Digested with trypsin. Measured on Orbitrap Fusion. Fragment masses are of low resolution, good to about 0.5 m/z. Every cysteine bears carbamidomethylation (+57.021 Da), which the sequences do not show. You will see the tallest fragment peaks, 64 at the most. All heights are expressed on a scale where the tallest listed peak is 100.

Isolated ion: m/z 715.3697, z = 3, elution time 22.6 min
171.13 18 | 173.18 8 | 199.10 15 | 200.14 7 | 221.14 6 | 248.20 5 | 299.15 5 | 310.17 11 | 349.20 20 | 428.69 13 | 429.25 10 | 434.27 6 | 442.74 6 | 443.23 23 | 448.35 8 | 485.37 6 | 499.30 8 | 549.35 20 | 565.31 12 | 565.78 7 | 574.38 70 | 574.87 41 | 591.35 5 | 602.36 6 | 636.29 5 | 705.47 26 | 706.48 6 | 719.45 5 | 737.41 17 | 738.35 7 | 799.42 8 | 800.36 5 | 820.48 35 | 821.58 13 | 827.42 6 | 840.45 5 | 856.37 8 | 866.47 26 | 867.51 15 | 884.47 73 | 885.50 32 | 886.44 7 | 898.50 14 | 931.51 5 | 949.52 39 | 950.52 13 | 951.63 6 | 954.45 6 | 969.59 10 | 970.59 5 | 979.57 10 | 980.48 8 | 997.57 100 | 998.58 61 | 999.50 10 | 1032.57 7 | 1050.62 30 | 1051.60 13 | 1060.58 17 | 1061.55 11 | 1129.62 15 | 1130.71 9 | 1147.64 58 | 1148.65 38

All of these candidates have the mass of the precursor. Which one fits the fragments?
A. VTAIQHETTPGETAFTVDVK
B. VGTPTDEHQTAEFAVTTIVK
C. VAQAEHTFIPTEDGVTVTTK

Candidate C.

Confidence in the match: 99%
Fragment assignments: 171.13 b(2), 248.20 y(2), 299.15 b(3), 349.20 y(3), 442.74 b(8)^2+, 448.35 y(4), 499.30 b(5), 549.35 y(5), 565.31 y(11)-H2O^2+, 574.38 y(11)^2+, 636.29 b(6), 705.47 y(7), 706.48 y(7) M+1, 719.45 b(7)-H2O, 737.41 b(7), 738.35 b(7) M+1, 820.48 y(8), 821.58 y(8) M+1, 866.47 b(8)-H2O, 867.51 b(8)-H2O M+1, 884.47 b(8), 885.50 b(8) M+1, 898.50 b(17)^2+, 931.51 y(9)-H2O, 949.52 y(9), 950.52 y(9) M+1, 969.59 a(9), 979.57 b(9)-H2O, 997.57 b(9), 998.58 b(9) M+1, 1032.57 y(10)-H2O, 1050.62 y(10), 1051.60 y(10) M+1, 1129.62 y(11)-H2O, 1130.71 y(11)-H2O M+1, 1147.64 y(11), 1148.65 y(11) M+1